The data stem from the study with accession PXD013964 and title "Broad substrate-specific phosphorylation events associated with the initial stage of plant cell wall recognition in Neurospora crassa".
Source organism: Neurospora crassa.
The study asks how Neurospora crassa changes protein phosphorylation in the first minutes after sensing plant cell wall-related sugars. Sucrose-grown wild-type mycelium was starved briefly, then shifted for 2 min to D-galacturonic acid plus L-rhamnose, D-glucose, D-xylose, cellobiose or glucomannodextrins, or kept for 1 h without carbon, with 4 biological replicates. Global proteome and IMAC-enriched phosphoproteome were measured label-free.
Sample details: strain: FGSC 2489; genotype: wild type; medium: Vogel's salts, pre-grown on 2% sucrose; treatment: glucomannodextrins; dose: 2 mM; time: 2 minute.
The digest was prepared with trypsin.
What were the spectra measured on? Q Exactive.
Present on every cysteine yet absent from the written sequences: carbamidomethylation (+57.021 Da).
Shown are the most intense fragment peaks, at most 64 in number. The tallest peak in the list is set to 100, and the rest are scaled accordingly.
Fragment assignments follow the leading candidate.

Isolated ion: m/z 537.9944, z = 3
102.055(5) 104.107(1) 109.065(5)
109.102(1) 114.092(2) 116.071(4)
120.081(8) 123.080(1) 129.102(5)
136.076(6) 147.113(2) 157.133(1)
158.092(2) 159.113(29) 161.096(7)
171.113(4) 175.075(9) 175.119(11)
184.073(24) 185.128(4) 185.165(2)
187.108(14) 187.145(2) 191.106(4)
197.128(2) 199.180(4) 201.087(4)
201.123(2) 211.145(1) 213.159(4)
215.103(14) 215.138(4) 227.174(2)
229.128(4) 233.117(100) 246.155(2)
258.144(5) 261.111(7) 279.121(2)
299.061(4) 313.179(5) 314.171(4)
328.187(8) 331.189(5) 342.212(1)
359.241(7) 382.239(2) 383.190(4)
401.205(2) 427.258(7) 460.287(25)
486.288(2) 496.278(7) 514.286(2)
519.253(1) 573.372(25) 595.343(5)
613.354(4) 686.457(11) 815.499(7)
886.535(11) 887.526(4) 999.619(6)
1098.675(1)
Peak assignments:
- y1, 175.119
- y2, 246.155
- y3, 359.241
- y4, 460.287
- y5, 573.372
- y6, 686.457
- y7, 815.499
- y8, 886.535
- y9, 999.619
- y10, 1098.675
- b2, 187.108
- b3, 258.144
- b4, 401.205
- b5, 514.286
- b6, 613.354
- y1-NH3, 158.092
- y2-NH3, 229.128
- y3-NH3, 342.212
- b4-H2O, 383.190
- b5-H2O, 496.278
- b6-H2O, 595.343
- a2, 159.113
- a5, 486.288
- VAE[Methyl] internal, 314.171
- AE[Methyl]L internal, 328.187
- VAE[Methyl]L internal, 427.258
- imm(E), 102.055
Matches:
1. SVAE[Methyl]LVIAEIITLAR	90%
Modified residues: methylation on E4 | Theoretical neutral mass: 1610.9607 Da | Precursor error: +0.4 ppm | Bonds covered: 13 of 14 | Protein's organism: Neurospora crassa